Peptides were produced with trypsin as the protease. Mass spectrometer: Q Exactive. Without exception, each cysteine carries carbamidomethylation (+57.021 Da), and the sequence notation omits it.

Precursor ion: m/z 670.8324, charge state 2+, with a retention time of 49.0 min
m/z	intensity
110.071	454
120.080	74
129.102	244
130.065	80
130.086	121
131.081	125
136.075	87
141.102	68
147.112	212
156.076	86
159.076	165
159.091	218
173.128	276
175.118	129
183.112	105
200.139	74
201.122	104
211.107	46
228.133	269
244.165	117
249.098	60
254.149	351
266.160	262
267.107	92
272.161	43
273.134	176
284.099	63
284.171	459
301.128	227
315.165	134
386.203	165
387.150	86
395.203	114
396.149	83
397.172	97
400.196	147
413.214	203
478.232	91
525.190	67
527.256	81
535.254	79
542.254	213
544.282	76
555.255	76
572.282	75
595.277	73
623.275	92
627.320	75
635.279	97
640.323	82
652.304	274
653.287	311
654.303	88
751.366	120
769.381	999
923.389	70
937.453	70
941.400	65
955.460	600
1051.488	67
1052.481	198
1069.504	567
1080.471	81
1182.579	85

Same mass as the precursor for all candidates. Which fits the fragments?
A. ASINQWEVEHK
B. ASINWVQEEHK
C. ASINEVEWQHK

ASINWVQEEHK, labeled B.

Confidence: almost certain
Ions assigned: 769.381 = y6+, 955.460 = y7+, 1069.504 = y8+, 284.171 = y2+, 110.071 = imm H, 254.149 = b3-H2O+, 653.287 = y5-NH3+, 173.128 = internal SI-CO, 652.304 = y5-H2O+, 228.133 = internal IN, 266.160 = y2-H2O+, 129.102 = y1-H2O+, 301.128 = internal NW, 159.091 = imm W, 542.254 = y4+, 147.112 = y1+, 413.214 = y3+, 1052.481 = y8-NH3+, 273.134 = internal NW-CO, 386.203 = b4+, 159.076 = b2+, 400.196 = internal NWV, 315.165 = internal SIN, 131.081 = a2+, 130.086 = y1-NH3+, 751.366 = y6-H2O+, 244.165 = a3+, 395.203 = y3-H2O+, 183.112 = internal SI-H2O, 201.122 = internal SI, 267.107 = internal EH, 478.232 = y7++, 387.150 = internal QEE, 1182.579 = y9+, 396.149 = internal EEH, 535.254 = y8++, 555.255 = b5-NH3+, 544.282 = a5+, 572.282 = b5+, 200.139 = internal IN-CO, 937.453 = y7-H2O+, 1051.488 = y8-H2O+, 249.098 = internal EH-H2O, 272.161 = b3+